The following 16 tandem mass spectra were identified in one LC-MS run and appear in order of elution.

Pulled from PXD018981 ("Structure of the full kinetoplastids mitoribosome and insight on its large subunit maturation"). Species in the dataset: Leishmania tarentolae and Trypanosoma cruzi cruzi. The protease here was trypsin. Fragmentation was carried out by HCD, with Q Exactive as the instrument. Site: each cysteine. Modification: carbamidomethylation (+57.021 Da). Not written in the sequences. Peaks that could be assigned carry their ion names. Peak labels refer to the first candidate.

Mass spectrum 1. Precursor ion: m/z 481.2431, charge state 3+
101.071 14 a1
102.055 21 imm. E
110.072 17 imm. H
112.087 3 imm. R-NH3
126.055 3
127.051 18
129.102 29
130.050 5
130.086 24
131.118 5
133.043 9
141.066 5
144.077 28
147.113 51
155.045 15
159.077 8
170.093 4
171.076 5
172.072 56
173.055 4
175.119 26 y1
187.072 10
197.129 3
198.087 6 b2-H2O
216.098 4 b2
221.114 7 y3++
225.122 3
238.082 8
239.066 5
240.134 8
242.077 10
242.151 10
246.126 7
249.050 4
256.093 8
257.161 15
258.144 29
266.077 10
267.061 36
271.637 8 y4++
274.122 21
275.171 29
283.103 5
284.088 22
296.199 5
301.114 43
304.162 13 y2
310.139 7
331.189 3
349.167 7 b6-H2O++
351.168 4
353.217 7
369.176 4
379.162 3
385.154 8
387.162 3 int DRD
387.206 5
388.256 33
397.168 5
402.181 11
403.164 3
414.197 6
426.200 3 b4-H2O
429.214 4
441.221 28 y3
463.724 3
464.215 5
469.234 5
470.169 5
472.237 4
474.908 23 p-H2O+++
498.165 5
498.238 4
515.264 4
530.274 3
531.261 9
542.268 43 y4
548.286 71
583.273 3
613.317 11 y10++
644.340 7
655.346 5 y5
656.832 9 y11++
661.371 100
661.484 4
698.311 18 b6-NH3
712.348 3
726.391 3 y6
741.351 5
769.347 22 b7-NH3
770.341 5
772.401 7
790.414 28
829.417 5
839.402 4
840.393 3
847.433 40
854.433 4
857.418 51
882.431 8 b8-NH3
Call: QSLDRDALTHER selected as M+1 (fairly high)
Modified residues: none | Bonds covered: 8 of 11

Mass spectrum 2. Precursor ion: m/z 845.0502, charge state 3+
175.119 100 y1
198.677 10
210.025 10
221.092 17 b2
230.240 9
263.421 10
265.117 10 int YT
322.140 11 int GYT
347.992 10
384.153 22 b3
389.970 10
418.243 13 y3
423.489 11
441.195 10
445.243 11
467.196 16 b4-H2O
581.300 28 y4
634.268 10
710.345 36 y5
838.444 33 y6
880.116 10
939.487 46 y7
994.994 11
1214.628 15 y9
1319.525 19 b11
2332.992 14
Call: YGYTQHTTHDDFQTKEYKDR (fairly high)
Modified residues: none | Precursor error: -0.7 ppm | Bonds covered: 9 of 19 | Source protein: Uncharacterized protein (LtaPh_1612200, A0A640KCQ4)

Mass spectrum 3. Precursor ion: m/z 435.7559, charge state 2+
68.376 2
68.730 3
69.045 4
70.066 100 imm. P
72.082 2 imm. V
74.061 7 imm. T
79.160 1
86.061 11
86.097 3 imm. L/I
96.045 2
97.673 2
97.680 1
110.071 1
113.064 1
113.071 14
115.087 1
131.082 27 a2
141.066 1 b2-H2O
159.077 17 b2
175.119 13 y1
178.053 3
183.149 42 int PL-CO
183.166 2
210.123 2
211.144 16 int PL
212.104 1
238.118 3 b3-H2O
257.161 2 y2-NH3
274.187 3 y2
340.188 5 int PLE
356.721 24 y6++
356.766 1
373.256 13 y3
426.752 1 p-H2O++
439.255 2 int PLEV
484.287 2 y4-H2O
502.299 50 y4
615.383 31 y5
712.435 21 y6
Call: GTPLEVVR (high)
Modified residues: none | Precursor error: +0.2 ppm | Bonds covered: 6 of 7 | Source protein: Uncharacterized protein (LtaPh_3652000, A0A640L1E4)

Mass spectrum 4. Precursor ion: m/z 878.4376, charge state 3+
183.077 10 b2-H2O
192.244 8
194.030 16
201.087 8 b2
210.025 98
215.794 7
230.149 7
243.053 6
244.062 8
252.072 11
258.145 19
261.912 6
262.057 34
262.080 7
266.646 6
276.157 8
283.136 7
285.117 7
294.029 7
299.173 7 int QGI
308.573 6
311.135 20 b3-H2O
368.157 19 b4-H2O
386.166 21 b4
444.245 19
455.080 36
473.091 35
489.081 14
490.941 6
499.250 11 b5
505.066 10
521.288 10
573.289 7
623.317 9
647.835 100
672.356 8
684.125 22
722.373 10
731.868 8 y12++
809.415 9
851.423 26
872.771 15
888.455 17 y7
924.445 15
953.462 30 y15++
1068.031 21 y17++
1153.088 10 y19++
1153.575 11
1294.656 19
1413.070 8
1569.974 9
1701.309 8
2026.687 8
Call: EAQGITKWEQGHSHRPQPYVER (fairly high)
Modified residues: none | Precursor error: +0.6 ppm | Bonds covered: 7 of 21 | Source protein: Uncharacterized protein (LtaPh_3662100, A0A640KXH3)

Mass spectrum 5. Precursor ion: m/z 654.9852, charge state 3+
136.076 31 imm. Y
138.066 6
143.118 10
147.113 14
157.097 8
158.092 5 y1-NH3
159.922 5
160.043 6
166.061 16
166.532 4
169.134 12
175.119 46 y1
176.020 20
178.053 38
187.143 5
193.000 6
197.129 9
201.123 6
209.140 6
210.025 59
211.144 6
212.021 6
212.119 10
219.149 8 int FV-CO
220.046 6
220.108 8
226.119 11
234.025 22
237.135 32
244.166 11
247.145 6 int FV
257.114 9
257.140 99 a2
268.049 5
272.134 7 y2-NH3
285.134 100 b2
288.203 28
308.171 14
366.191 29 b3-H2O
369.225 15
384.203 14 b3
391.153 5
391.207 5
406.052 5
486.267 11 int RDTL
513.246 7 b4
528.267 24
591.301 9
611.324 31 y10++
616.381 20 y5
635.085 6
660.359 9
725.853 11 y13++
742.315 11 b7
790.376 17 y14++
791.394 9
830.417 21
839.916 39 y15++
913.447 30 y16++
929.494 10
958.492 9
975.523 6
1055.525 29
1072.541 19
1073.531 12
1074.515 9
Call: HFVEGGDYGNRDTLINR (fairly high)
Modified residues: none | Precursor error: -0.3 ppm | Bonds covered: 7 of 16 | Source protein: 60S ribosomal protein L7, putative (LtaPh_2601621, A0A640KII0)

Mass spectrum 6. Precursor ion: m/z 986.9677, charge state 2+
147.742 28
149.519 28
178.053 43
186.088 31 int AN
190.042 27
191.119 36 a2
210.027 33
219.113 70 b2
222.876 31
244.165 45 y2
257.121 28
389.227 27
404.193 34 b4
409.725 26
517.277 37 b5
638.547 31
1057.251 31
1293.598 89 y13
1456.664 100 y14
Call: AFANIYGTTNGESSSTQPK (fairly high)
Modified residues: none | Precursor error: +1.7 ppm | Bonds covered: 5 of 18 | Source protein: GTP-binding protein, putative (LtaPh_2923500, A0A640KML7)

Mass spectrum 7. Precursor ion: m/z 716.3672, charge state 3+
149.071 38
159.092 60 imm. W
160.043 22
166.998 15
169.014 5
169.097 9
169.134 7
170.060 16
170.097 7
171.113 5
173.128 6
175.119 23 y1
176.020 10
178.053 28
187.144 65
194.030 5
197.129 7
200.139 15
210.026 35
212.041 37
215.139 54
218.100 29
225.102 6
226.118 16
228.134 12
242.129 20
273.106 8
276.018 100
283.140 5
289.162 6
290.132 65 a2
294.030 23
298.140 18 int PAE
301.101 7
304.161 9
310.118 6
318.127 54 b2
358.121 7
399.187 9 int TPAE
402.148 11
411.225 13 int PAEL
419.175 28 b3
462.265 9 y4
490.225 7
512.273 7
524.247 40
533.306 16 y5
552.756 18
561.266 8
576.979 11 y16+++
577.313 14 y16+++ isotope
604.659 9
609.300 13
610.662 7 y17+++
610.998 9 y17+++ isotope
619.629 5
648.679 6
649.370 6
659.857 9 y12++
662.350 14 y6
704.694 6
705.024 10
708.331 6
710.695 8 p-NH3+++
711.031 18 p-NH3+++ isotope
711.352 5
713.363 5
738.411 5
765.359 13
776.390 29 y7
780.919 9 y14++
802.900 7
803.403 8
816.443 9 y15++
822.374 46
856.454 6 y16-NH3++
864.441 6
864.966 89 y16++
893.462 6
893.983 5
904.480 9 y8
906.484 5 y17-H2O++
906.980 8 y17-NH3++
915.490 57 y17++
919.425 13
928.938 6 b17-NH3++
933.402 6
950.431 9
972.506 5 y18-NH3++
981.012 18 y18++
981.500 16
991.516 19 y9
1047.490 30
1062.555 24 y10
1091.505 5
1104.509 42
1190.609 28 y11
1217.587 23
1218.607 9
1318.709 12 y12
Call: WMTPAELKQASKNEASTVR (high)
Modified residues: none | Precursor error: -2.0 ppm | Bonds covered: 15 of 18 | Source protein: Uncharacterized protein (LtaPh_1708400, A0A640KF08)

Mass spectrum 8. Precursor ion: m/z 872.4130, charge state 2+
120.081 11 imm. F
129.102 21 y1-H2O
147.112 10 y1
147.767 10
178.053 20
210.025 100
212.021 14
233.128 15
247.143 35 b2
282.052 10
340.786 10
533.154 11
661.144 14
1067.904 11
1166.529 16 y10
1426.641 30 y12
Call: VFAPYSCEDARGMIK (fairly high)
Modified residues: only the fixed ones | Precursor error: -0.3 ppm | Bonds covered: 4 of 14 | Source protein: Pyruvate dehydrogenase E1 component subunit beta (LtaPh_2518000, A0A640KP99)

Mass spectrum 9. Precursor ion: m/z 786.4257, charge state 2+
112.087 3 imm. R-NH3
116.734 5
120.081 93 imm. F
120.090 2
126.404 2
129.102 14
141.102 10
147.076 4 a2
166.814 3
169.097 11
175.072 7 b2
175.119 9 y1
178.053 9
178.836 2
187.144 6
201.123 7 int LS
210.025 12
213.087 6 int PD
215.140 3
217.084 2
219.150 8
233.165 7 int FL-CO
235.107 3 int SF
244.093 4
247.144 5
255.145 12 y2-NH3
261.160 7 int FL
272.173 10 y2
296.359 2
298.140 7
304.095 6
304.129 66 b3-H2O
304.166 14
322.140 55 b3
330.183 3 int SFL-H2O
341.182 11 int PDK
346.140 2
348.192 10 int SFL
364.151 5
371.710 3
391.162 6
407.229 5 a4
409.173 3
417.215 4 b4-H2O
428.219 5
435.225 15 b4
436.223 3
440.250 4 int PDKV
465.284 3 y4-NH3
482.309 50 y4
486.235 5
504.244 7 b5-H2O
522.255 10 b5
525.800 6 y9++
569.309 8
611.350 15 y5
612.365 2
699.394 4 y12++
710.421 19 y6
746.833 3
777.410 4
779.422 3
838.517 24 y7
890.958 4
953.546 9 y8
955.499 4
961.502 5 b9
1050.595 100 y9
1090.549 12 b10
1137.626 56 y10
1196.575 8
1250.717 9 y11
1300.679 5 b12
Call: SSFLSPDKVEPLPR (high)
Modified residues: none | Precursor error: +0.9 ppm | Bonds covered: 11 of 13 | Source protein: SET domain-containing protein (LtaPh_0914400, A0A640K9U0)

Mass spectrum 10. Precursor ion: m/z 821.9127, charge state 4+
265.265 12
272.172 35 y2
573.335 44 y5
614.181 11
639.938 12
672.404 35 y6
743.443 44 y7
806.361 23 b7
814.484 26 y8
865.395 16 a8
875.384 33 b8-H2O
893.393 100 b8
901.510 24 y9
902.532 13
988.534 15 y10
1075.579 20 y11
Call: MRFDNAASPPPPPLEATGSATTSSSAAVSTLPR (fairly high)
Modified residues: none | Precursor error: +2.2 ppm | Bonds covered: 10 of 32 | Source protein: Uncharacterized protein (LtaPh_2710600, A0A640KKI3)

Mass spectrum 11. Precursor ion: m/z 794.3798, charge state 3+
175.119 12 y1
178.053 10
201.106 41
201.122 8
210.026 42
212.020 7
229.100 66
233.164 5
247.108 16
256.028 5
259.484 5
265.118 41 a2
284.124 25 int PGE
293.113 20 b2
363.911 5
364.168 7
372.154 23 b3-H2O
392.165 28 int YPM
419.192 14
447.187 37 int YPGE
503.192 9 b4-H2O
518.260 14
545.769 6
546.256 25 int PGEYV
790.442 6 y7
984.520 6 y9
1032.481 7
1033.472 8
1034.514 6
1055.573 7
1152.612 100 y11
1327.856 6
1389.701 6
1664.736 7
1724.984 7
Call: EYPMYPGEYVPAGHNTLSSLR (fairly high)
Modified residues: none | Precursor error: +0.8 ppm | Bonds covered: 5 of 20

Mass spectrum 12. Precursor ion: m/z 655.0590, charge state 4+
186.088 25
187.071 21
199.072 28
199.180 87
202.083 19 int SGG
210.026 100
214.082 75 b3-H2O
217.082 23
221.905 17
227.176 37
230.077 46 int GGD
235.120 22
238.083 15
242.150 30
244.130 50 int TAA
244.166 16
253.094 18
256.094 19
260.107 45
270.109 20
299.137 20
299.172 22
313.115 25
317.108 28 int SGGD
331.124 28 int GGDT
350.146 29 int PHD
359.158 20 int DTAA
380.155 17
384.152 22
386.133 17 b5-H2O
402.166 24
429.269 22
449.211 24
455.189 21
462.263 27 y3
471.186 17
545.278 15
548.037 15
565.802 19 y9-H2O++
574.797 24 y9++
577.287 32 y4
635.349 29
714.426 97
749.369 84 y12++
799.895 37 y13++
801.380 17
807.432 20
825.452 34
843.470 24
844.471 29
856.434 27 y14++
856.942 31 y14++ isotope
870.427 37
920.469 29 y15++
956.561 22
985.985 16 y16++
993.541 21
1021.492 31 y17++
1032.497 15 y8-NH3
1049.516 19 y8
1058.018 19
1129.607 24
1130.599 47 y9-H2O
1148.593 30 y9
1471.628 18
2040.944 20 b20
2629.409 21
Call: SSGGDTAAMQLTPHDVPFLDDMRR (fairly high)
Modified residues: none | Precursor error: +0.3 ppm | Bonds covered: 10 of 23 | Source protein: Kinetoplast ribosomal PPR-repeat containing protein 3 (LtaPh_2005300, A0A640KF90)

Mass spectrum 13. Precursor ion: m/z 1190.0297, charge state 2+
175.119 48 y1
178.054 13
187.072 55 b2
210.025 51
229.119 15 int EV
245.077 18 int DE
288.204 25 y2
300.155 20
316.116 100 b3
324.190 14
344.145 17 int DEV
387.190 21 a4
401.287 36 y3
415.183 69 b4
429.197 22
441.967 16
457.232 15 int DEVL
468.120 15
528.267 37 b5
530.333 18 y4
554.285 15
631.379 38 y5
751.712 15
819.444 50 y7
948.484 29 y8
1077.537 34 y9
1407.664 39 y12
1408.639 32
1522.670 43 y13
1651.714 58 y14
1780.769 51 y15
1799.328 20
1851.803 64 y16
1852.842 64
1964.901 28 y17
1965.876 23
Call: ADEVLAEEDSNEEEGMTEILR (high)
Modified residues: none | Precursor error: +0.7 ppm | Bonds covered: 16 of 20 | Source protein: Fungal lipase-type domain-containing protein (LtaPh_3521900, A0A640KYU5)

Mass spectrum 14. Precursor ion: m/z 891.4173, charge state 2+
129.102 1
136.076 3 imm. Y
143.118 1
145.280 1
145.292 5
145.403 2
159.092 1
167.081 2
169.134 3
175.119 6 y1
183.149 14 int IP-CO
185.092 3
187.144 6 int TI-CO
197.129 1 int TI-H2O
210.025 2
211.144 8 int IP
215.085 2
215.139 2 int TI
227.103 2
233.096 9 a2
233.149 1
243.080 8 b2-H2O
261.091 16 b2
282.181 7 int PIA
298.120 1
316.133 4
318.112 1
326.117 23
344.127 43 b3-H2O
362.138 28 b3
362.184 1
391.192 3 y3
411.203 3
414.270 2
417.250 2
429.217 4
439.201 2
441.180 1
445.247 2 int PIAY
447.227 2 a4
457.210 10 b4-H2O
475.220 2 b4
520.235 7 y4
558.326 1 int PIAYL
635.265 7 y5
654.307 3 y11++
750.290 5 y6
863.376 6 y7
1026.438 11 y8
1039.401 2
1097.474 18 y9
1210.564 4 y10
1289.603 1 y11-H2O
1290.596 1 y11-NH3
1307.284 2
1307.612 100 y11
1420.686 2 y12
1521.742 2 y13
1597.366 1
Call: EMTIPIAYLDDESER (high)
Modified residues: none | Precursor error: +0.6 ppm | Bonds covered: 12 of 14 | Source protein: Pentacotripeptide-repeat region of PRORP domain-containing protein (LtaPh_2017200, A0A640KET7)

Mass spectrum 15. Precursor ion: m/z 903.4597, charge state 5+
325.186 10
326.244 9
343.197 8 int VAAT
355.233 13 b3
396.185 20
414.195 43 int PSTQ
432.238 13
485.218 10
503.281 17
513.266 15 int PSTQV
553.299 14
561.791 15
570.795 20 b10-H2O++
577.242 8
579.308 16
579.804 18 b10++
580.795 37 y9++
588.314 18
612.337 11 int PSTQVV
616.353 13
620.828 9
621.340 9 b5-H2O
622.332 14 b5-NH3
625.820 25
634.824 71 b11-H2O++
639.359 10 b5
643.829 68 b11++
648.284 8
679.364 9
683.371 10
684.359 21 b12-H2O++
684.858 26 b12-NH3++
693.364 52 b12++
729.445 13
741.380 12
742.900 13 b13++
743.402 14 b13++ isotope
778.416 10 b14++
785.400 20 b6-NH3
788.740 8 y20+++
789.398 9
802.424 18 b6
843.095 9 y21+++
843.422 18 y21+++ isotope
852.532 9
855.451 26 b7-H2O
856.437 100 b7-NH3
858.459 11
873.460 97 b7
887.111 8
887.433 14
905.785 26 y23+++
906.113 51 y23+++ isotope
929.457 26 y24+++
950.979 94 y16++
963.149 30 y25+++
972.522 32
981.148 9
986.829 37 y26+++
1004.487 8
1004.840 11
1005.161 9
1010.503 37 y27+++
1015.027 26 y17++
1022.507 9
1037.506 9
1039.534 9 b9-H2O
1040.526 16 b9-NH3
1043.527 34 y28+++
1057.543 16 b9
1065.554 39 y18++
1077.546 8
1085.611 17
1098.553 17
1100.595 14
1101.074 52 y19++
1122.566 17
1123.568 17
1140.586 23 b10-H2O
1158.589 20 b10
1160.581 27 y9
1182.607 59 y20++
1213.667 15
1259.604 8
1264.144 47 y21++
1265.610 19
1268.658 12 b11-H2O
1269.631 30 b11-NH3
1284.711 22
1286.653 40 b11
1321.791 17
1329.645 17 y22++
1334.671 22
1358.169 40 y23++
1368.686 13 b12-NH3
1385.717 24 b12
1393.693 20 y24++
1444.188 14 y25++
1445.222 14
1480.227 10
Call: QLLFHYAPSTQVVAATAGMYYATKPLSSQLDYASPYTFRR (high)
Modified residues: none | Precursor error: +1.0 ppm | Bonds covered: 21 of 39 | Source protein: Uncharacterized protein (LtaPh_2209500, A0A640KGX4)

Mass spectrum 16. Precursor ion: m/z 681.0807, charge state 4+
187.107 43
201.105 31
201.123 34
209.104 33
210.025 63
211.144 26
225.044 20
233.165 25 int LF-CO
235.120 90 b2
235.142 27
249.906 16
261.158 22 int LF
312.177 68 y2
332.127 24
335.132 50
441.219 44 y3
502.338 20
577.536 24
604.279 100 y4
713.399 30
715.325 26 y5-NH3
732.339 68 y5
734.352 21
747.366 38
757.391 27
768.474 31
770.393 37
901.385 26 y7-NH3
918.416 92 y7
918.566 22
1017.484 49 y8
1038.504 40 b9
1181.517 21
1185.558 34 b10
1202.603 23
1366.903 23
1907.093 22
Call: HPMTTLDELFKDIYVGEQYEHR (fairly high)
Modified residues: none | Precursor error: +1.2 ppm | Bonds covered: 9 of 21 | Source protein: pyruvate dehydrogenase (acetyl-transferring) (LtaPh_1813400, A0A640KF87)